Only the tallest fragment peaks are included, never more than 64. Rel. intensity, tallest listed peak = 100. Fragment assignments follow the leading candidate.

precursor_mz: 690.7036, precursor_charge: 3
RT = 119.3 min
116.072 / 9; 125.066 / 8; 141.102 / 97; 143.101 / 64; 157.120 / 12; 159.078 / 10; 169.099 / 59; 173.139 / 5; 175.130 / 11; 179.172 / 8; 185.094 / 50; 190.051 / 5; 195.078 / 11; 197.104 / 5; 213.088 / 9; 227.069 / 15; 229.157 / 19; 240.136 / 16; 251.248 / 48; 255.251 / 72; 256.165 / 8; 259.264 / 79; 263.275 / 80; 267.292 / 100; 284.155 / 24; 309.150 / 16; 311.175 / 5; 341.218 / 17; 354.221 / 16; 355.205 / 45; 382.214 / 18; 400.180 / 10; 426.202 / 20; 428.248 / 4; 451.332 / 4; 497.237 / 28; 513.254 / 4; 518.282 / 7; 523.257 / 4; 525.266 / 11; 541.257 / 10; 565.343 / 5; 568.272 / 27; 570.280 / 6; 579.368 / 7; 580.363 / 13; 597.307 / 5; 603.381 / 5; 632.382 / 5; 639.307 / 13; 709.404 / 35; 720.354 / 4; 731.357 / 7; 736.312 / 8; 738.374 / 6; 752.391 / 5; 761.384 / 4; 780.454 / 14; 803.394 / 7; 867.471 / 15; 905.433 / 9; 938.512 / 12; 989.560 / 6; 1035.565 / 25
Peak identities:
  580.363 y2 +EK(+304.21)
  709.404 y3 +E
  355.205 y3++
  780.454 y4 +A
  867.471 y5 +S
  938.512 y6 +A
  518.282 y7++ +P
  185.094 b2 +(+42.01)-AA
  284.155 b3 +V
  541.257 b6 +AAD
  1035.565 b12
  382.214 y4-NH3++
  523.257 b6-H2O
  256.165 a3
  240.136 int. PAA
ID: (+42.01)-AAVAADPAAAAIPASAEEK(+304.21), probability 99%
Monoisotopic mass: 2069.0965 Da
Precursor mass error: -3.7 ppm
Bonds covered: 9 of 18
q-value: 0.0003
Residues whose order the peaks leave open: A1-A2, A4-D6, P7-I12, E18-K19

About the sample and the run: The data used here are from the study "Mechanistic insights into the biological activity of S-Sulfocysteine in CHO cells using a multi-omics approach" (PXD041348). Source organism: Cricetulus griseus. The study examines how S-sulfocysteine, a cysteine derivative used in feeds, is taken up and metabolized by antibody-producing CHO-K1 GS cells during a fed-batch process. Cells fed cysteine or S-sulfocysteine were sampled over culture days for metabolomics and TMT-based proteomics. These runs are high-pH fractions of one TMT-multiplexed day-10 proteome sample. Sample details: run type: fraction series; strain: CHO-K1 GS; material: cells; extract: tryptic peptides, high pH reversed-phase fraction; fraction: fraction 1. Protease: trypsin. Analysis was carried out on timsTOF Pro.